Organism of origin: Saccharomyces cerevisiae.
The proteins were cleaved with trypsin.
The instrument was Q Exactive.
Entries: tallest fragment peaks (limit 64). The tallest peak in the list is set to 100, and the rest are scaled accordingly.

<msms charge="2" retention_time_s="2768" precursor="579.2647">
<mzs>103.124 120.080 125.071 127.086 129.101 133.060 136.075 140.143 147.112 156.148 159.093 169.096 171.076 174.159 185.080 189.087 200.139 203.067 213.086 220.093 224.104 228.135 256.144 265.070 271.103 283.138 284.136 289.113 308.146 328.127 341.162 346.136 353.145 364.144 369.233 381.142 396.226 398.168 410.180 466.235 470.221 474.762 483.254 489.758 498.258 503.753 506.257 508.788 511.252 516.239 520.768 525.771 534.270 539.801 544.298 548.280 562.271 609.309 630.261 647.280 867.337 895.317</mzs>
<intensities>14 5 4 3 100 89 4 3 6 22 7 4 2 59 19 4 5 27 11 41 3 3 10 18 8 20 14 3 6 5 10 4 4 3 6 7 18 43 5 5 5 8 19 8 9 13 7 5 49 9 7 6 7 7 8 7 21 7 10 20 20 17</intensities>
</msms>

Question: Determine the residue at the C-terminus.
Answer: Asparagine [N].

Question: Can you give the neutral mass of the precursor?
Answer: 1156.515 Da. Working: subtract the proton mass 1.00728 from the m/z, then multiply by 2.

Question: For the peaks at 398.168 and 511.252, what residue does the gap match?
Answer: The gap equals 113.084 and corresponds to leucine or isoleucine (L/I), which has a residue mass of 113.084.

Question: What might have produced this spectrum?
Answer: DPANLPWGSSN
Probability: 99%
Could also be: nothing close

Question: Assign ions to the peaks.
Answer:
| m/z | ion |
|---|---|
| 133.060 | y_1 |
| 159.093 | immonium W |
| 203.067 | y_2-NH3 |
| 213.086 | b_2 |
| 220.093 | y_2 |
| 283.138 | int PAN |
| 289.113 | y_3-H2O |
| 341.162 | int PWG |
| 346.136 | y_4-H2O |
| 364.144 | y_4 |
| 381.142 | b_4-NH3 |
| 396.226 | int PANL |
| 398.168 | b_4 |
| 483.254 | a_5 |
| 511.252 | b_5 |
| 630.261 | y_6-NH3 |
| 647.280 | y_6 |